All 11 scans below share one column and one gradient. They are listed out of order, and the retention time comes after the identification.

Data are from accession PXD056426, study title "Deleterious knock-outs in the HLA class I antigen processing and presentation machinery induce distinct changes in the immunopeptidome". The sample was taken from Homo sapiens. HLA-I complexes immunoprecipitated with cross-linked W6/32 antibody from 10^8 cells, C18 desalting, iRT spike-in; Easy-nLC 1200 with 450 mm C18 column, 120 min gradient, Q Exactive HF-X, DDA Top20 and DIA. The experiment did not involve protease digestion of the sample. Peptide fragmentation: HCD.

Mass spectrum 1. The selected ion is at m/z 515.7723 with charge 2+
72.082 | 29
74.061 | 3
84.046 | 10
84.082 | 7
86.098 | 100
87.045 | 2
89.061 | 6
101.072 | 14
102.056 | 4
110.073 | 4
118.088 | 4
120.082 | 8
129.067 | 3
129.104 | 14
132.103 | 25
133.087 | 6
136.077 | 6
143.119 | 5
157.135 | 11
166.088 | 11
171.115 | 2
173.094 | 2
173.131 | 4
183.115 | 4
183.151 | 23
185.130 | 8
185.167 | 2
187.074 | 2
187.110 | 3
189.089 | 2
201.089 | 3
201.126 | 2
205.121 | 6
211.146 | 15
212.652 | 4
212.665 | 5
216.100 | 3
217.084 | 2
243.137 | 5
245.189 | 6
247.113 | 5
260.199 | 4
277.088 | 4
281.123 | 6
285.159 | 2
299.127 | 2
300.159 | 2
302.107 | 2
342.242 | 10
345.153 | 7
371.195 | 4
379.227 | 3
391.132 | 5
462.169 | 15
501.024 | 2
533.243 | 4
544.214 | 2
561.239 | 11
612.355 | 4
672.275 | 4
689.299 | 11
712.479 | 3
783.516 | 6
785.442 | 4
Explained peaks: imm V 72.082 | imm E-H2O 84.046 | imm L/I 86.098 | imm Q 101.072 | imm E 102.056 | y1 132.103 | AV-CO internal 143.119 | AV internal 171.115 | PL-CO internal 183.151 | PL internal 211.146 | y2 245.189 | b2 277.088 | NAV internal 285.159 | y3 342.242 | b3 391.132 | b4 462.169 | a5 533.243 | b5-NH3 544.214 | b5 561.239 | b6-NH3 672.275 | b6 689.299
Plausible peptides:
1) M(ox)ENAVQPLL 99%
Retention time: 82.2 min

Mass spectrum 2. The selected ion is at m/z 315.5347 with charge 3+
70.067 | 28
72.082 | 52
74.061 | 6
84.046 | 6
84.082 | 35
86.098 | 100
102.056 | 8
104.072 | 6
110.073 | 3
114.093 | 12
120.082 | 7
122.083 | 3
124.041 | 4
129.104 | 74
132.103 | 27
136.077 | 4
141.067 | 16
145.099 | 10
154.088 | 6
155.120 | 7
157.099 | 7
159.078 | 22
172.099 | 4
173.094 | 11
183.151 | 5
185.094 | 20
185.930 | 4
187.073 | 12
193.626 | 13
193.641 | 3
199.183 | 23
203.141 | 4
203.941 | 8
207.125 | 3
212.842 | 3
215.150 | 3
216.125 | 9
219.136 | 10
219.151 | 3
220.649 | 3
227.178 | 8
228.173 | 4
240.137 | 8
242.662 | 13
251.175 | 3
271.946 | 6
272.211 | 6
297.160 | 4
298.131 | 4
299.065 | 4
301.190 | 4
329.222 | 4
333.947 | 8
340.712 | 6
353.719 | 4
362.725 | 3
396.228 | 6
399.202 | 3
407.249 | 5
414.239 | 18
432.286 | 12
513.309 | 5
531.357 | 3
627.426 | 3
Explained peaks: imm V 72.082 | imm T 74.061 | imm E-H2O 84.046 | imm K-NH3 84.082 | imm L/I 86.098 | imm E 102.056 | y1-H2O 114.093 | y1 132.103 | a2 159.078 | b2 187.073 | y2 203.141 | b3-H2O 297.160 | KTA internal 301.190 | VKT internal 329.222 | b7-H2O 2+ 362.725 | b4-H2O 396.228 | b8 2+ 407.249 | b4 414.239 | y4 432.286 | b5 513.309 | y5 531.357
Plausible peptides:
1) GEKVVKTAL 99%
Retention time: 32.6 min

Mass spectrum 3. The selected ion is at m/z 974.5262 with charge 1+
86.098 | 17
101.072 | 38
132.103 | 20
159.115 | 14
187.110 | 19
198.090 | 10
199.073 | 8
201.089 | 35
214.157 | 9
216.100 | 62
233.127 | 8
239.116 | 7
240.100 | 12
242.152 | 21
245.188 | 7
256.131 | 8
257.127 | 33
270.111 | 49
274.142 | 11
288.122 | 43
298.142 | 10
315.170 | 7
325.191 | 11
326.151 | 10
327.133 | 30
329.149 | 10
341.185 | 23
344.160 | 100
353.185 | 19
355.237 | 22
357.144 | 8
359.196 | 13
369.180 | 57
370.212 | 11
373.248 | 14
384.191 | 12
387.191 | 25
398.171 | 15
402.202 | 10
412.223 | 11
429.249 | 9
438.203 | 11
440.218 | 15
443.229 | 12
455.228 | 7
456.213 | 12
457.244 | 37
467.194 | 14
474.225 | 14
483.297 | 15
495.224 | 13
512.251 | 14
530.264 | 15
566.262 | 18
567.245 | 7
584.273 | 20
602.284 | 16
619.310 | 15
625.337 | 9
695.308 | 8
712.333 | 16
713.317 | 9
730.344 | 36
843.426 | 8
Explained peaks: imm L/I 86.098 | imm Q 101.072 | y1 132.103 | b2 201.089 | y2 245.188 | SVS-H2O internal 256.131 | SVS internal 274.142 | b3 288.122 | VSQ internal 315.170 | SQQ-H2O internal 326.151 | SQQ internal 344.160 | y3-H2O 355.237 | a4 359.196 | b4-H2O 369.180 | QQI internal 370.212 | y3 373.248 | b4 387.191 | SVSQ internal 402.202 | VSQQ internal 443.229 | b5-H2O 456.213 | SQQI internal 457.244 | b5 474.225 | y4-H2O 483.297 | b6-H2O 584.273 | b6 602.284 | b7-H2O 712.333 | b7-NH3 713.317 | b7 730.344 | b8 843.426
Plausible peptides:
1) AESVSQQIL 99%
Retention time: 69.2 min

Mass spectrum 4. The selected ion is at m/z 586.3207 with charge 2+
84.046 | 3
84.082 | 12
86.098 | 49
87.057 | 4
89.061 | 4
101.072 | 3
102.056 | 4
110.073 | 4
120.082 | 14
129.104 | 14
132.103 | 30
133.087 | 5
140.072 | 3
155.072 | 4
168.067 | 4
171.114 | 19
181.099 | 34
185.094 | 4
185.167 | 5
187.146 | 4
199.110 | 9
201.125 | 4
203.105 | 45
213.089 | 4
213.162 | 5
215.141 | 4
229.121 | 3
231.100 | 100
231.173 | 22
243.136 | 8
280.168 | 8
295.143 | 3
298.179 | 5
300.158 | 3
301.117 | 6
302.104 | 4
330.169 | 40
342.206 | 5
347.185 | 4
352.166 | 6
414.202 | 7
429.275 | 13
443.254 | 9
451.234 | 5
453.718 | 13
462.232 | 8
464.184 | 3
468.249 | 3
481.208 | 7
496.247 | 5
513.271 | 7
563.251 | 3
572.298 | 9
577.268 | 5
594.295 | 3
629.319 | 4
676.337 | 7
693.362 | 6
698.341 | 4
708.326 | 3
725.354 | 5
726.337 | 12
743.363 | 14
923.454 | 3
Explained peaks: imm E-H2O 84.046 | imm L/I 86.098 | imm N 87.057 | imm E 102.056 | y1 132.103 | PT-CO internal 171.114 | PT-H2O internal 181.099 | PT internal 199.110 | TV internal 201.125 | a2 203.105 | b2-H2O 213.089 | y2-H2O 213.162 | LE-CO internal 215.141 | EV internal 229.121 | b2 231.100 | y2 231.173 | LE internal 243.136 | PTV-H2O internal 280.168 | PTV internal 298.179 | LEG internal 300.158 | EGN internal 301.117 | b3 330.169 | EVL internal 342.206 | LEGN internal 414.202 | y4 429.275 | b4 443.254 | b5 572.298 | b6 629.319 | b7-H2O 725.354 | b7-NH3 726.337 | b7 743.363 | b9-H2O 923.454
Plausible peptides:
1) TEVLEGNPTVL 99%
Retention time: 86.9 min

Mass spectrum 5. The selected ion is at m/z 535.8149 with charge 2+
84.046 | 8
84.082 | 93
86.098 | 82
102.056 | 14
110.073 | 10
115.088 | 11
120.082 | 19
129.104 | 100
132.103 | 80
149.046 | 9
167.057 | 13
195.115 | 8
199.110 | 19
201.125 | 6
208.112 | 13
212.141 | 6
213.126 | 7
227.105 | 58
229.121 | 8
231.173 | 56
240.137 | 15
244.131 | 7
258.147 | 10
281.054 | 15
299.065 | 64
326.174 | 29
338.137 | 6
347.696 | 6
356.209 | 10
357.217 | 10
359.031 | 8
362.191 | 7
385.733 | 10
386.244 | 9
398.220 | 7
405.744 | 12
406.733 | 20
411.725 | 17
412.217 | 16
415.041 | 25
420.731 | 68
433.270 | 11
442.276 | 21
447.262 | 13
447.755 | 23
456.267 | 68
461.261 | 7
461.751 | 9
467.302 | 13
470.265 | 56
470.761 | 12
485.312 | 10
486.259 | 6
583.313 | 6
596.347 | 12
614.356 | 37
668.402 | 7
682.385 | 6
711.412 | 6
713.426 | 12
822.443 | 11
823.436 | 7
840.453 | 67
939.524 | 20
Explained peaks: imm E-H2O 84.046 | imm K-NH3 84.082 | imm L/I 86.098 | imm E 102.056 | y1 132.103 | EP-CO internal 199.110 | VE-CO internal 201.125 | EP internal 227.105 | VE internal 229.121 | y2 231.173 | b2-H2O 240.137 | b2 258.147 | VEP internal 326.174 | b6-NH3 2+ 347.696 | b6 2+ 356.209 | EKV internal 357.217 | b3 386.244 | b7-H2O 2+ 411.725 | b7-NH3 2+ 412.217 | b7 2+ 420.731 | b8-H2O 2+ 461.261 | b8-NH3 2+ 461.751 | b4-H2O 467.302 | b8 2+ 470.265 | b8 2+ M+1 470.761 | b4 485.312 | EKVE internal 486.259 | b5-H2O 596.347 | b5 614.356 | b6 711.412 | b7-H2O 822.443 | b7-H2O M+1 823.436 | b7 840.453 | b8 939.524
Plausible peptides:
1) KEKVEPEVL 99%
Retention time: 43.1 min

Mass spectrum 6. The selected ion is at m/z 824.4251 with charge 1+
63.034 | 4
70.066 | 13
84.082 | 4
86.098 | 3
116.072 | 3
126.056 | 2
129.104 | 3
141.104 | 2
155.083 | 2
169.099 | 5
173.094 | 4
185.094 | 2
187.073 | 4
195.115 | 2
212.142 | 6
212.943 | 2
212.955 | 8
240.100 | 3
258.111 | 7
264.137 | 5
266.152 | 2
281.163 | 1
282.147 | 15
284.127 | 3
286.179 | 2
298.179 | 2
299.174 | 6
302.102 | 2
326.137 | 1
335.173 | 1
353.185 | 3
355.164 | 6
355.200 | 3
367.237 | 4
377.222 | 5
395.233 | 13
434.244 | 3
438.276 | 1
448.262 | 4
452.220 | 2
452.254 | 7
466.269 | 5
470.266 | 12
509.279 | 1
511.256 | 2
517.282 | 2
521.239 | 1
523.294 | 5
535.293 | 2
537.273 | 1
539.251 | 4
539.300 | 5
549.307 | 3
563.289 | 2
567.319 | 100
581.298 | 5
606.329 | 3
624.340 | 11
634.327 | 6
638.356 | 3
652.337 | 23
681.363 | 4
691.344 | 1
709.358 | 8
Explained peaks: imm P 70.066 | imm L/I 86.098 | y1 116.072 | AP-CO internal 141.104 | y2-H2O 155.083 | AP internal 169.099 | y2 173.094 | PS internal 185.094 | b2 187.073 | PP internal 195.115 | b3 258.111 | PPS-H2O internal 264.137 | APP internal 266.152 | PPS internal 282.147 | y3 286.179 | PSL internal 298.179 | APPS internal 353.185 | b4 355.164 | y4-H2O 355.200 | PPSL internal 395.233 | b5 452.220 | y5-H2O 452.254 | y5 470.266 | a6 511.256 | b6-H2O 521.239 | b6 539.251 | y6-H2O 549.307 | y6 567.319 | a7 624.340 | b7-H2O 634.327 | y7 638.356 | b7 652.337 | a8 681.363 | b8-H2O 691.344 | b8 709.358
Plausible peptides:
1) GEAPPSLGP 99%
Retention time: 58.8 min

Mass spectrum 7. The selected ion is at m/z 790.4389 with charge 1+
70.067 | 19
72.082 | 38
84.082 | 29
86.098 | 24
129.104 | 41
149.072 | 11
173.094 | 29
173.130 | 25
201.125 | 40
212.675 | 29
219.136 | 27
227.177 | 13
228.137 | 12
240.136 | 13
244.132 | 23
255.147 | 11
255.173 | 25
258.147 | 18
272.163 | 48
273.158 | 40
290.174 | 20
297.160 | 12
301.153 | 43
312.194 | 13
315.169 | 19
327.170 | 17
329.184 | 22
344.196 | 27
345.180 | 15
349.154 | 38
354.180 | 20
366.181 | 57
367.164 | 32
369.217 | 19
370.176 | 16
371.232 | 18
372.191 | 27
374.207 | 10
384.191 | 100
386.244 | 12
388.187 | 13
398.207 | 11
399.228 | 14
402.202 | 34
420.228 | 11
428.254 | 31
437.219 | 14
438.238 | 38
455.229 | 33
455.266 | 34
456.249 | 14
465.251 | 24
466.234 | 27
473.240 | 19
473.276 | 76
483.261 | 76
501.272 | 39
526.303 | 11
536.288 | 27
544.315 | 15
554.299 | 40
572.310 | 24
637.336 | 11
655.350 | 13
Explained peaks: imm V 72.082 | imm L/I 86.098 | a2 173.130 | b2 201.125 | y2 219.136 | GVA internal 228.137 | SGV internal 244.132 | b3 258.147 | y3-H2O 272.163 | y3 290.174 | GSGV internal 301.153 | LGSG internal 315.169 | b4-H2O 327.170 | GVAT internal 329.184 | b4 345.180 | y4-H2O 371.232 | a5 374.207 | b5-H2O 384.191 | b5 402.202 | y5-H2O 428.254 | a6 473.276 | b6-H2O 483.261 | b6 501.272 | a7 544.315 | b7-H2O 554.299 | b7 572.310 | b8-H2O 655.350
Plausible peptides:
1) SLGSGVATV 99%
Retention time: 60.7 min

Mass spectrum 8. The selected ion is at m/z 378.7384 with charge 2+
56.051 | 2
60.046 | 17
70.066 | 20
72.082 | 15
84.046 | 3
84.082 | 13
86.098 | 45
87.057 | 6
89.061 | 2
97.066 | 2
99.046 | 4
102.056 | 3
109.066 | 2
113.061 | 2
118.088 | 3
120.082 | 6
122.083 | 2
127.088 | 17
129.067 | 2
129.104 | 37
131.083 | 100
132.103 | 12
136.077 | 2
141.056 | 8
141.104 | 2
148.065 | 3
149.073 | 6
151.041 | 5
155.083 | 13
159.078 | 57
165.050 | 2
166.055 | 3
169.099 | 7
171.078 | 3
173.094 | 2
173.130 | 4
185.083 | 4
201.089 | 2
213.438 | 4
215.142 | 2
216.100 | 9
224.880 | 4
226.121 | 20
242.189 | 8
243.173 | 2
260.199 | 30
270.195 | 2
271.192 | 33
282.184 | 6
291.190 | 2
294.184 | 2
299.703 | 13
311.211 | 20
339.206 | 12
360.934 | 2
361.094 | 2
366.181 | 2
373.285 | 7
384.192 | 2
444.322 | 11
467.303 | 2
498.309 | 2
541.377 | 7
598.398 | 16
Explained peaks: a1 60.046 | imm P 70.066 | imm K-NH3 84.082 | imm L/I 86.098 | GP-CO internal 127.088 | AG internal 129.067 | a2 131.083 | y1 132.103 | PA-CO internal 141.104 | GP internal 155.083 | b2 159.078 | PA internal 169.099 | b3 216.100 | AGP internal 226.121 | y2-H2O 242.189 | y2-NH3 243.173 | y2 260.199 | y5 2+ 271.192 | PAI internal 282.184 | y6-NH3 2+ 291.190 | y6 2+ 299.703 | GPAI internal 339.206 | b5-H2O 366.181 | y3 373.285 | b5 384.192 | y4 444.322 | y5 541.377 | y6 598.398
Plausible peptides:
1) SAGPAIKL 99%
Retention time: 60.3 min

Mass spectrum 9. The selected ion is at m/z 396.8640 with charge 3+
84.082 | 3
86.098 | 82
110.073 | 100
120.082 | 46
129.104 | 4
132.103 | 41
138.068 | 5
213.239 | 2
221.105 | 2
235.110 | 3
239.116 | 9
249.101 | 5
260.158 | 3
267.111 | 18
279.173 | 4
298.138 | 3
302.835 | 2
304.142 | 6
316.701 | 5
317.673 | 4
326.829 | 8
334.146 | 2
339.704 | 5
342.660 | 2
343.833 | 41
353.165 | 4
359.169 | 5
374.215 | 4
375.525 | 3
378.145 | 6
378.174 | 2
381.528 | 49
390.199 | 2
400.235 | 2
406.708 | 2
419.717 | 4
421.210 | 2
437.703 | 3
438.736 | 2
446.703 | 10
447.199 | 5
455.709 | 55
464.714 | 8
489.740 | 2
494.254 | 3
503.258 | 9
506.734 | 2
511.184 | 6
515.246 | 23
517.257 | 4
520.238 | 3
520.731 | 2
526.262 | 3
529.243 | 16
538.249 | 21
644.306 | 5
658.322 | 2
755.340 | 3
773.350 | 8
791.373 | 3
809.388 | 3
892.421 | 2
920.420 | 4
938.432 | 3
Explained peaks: imm K-NH3 84.082 | imm L/I 86.098 | imm H 110.073 | imm F 120.082 | y1 132.103 | a2 239.116 | b2-H2O 249.101 | b2 267.111 | y2 279.173 | b5 2+ 334.146 | y5 2+ 339.704 | b3-H2O 378.145 | DRK internal 400.235 | b7-H2O 2+ 446.703 | b7-NH3 2+ 447.199 | b7 2+ 455.709 | b4 511.184 | y8-H2O 2+ 517.257 | b8-H2O 2+ 520.238 | b8-NH3 2+ 520.731 | y8 2+ 526.262 | b8 2+ 529.243
Plausible peptides:
1) HEEDRKDFL 99%
Retention time: 33.1 min

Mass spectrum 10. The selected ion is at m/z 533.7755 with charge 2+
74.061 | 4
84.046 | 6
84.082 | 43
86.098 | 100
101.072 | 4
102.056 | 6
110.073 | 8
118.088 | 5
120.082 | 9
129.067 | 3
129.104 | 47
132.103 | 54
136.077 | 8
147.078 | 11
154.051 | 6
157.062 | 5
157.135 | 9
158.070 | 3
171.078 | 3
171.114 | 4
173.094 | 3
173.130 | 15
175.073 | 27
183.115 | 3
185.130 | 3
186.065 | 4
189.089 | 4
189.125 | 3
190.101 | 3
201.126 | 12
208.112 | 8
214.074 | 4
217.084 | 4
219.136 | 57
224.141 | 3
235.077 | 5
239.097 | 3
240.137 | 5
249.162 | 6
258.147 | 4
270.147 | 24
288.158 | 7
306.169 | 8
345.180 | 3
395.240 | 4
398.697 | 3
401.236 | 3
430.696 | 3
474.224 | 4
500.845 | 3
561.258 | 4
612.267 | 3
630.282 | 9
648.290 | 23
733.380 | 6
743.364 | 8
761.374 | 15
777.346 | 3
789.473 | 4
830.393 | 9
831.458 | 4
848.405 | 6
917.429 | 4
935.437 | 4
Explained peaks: imm E-H2O 84.046 | imm K-NH3 84.082 | imm L/I 86.098 | imm E 102.056 | y1 132.103 | SS-CO internal 147.078 | SS-H2O internal 157.062 | SS internal 175.073 | ES-CO internal 189.089 | y2-H2O 201.126 | ES internal 217.084 | y2 219.136 | b2-H2O 240.137 | b2 258.147 | y3-H2O 288.158 | y3 306.169 | b4 474.224 | b5 561.258 | b6-H2O 630.282 | b6 648.290 | a7 733.380 | b7-H2O 743.364 | b7 761.374 | b8-H2O 830.393 | b8 848.405 | b9-H2O 917.429 | b9 935.437
Plausible peptides:
1) KEESSSISSL 99%
Retention time: 43.0 min

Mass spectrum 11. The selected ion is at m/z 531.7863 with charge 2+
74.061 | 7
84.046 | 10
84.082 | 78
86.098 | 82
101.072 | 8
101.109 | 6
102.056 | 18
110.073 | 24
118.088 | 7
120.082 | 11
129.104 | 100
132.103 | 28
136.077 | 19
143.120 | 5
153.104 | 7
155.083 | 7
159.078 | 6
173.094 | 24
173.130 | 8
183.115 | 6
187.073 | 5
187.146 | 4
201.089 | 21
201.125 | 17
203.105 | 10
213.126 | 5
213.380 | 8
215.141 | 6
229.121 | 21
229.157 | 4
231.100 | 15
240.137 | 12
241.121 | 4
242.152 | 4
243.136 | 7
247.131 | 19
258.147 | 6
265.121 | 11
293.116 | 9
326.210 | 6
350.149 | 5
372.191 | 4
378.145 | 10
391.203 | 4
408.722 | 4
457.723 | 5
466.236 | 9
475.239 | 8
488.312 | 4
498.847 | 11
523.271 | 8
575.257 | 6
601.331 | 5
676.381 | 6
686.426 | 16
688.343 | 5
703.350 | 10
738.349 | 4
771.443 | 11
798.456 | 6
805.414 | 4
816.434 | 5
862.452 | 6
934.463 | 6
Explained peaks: imm E-H2O 84.046 | imm K-NH3 84.082 | imm L/I 86.098 | a1 101.109 | imm E 102.056 | y1 132.103 | y2-H2O 229.121 | b2-H2O 240.137 | b2-NH3 241.121 | y2 247.131 | b2 258.147 | b7 2+ 408.722 | b8-NH3 2+ 457.723 | b8 2+ 466.236 | y4 488.312 | prec-NH3 2+ 523.271 | b5 575.257 | y6 676.381 | b6 703.350 | y7 805.414 | b7 816.434 | y8 934.463
Plausible peptides:
1) KEEGMKIDL 99%
Retention time: 56.5 min